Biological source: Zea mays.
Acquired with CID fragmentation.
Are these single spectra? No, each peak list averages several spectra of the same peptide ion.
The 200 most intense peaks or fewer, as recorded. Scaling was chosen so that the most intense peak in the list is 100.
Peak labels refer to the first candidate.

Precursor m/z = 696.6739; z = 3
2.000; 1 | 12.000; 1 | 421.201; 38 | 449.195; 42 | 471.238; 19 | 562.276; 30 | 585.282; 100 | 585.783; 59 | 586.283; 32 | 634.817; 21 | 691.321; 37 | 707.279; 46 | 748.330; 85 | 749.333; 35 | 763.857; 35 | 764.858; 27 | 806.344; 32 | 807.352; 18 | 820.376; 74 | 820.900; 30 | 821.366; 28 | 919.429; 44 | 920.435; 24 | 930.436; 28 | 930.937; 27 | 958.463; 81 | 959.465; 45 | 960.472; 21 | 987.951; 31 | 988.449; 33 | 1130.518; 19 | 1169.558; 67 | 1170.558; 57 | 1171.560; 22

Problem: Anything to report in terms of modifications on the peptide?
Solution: No, nothing to report.

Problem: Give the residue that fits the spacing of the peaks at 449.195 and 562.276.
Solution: A difference of 113.081 is observed; it matches leucine or isoleucine (L/I), residue mass 113.084.

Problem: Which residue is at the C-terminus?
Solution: Lysine [K].

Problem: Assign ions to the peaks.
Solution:
748.330 → y5
958.463 → y7 +PI
1169.558 → y9 +PN
585.282 → y9++
634.817 → y10++ +V
763.857 → y12++ +EE
930.436 → y15++ +GYI
987.951 → y16++ +D
449.195 → b4
562.276 → b5 +I
691.321 → b6 +E
919.429 → b8 +EV
1130.518 → b10 +PN
421.201 → a4
471.238 → internal-IEEV
585.783 → y9++ 13C
586.283 → y9++ 13C2
749.333 → y5 13C
920.435 → b8 13C
930.937 → y15++ 13C
959.465 → y7 13C
960.472 → y7 13C2
988.449 → y16++ 13C
1170.558 → y9 13C
1171.560 → y9 13C2

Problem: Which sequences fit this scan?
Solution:
  IDGYIEEVPNPIWDYHK (99%)

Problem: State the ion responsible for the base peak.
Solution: Peak at m/z 585.282, assigned y9++: the last 9 residues (PNPIWDYHK), charge 2+.